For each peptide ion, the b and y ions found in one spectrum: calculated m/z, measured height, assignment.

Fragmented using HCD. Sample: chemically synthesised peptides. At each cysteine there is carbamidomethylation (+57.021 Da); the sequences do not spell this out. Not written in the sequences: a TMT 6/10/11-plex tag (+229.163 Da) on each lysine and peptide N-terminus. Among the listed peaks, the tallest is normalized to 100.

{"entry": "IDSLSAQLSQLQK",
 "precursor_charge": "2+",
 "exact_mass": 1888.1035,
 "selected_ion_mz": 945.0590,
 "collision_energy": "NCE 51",
 "peak_mz": [343.25, 376.28, 458.28, 504.33, 545.31, 617.42, 658.40, 745.43, 816.47, 944.53],
 "ab": [27, 17, 100, 7, 48, 2, 20, 21, 8, 5],
 "annotation": ["b_1", "y_1", "b_2", "y_2", "b_3", "y_3", "b_4", "b_5", "b_6", "b_7"]}

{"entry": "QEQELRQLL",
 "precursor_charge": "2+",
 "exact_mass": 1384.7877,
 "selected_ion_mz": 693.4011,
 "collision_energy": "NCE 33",
 "peak_mz": [132.10, 245.19, 358.23, 373.24, 487.27, 507.28, 529.35, 571.31, 615.33, 627.85, 642.43, 744.37, 771.47, 857.46, 899.53, 1013.56, 1028.57],
 "ab": [11, 14, 50, 6, 47, 90, 15, 47, 29, 77, 95, 100, 8, 22, 18, 3, 20],
 "annotation": ["y_1", "y_2", "b_1", "y_3", "b_2", "b_6 2+", "y_4", "b_7 2+", "b_3", "b_8 2+", "y_5", "b_4", "y_6", "b_5", "y_7", "b_6", "y_8"]}

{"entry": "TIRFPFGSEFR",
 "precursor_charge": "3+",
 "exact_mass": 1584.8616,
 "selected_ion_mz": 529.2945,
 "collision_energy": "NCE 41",
 "peak_mz": [175.12, 300.71, 322.19, 331.22, 374.24, 420.21, 422.77, 444.30, 451.23, 493.74, 496.30, 524.81, 538.26, 568.33, 571.79, 595.28, 600.40, 628.33, 632.85, 706.38, 742.35, 747.47, 839.40, 986.47, 1048.61, 1135.65, 1264.69],
 "ab": [86, 72, 56, 40, 7, 11, 3, 38, 5, 1, 6, 14, 11, 26, 4, 83, 3, 7, 41, 12, 66, 2, 100, 32, 1, 3, 3],
 "annotation": ["y_1", "b_3 2+", "y_2", "b_1", "b_4 2+", "y_7 2+", "b_5 2+", "b_2", "y_3", "y_8 2+", "b_6 2+", "b_7 2+", "y_4", "b_8 2+", "y_9 2+", "y_5", "b_3", "y_10 2+", "b_9 2+", "b_10 2+", "y_6", "b_4", "y_7", "y_8", "b_7", "b_8", "b_9"]}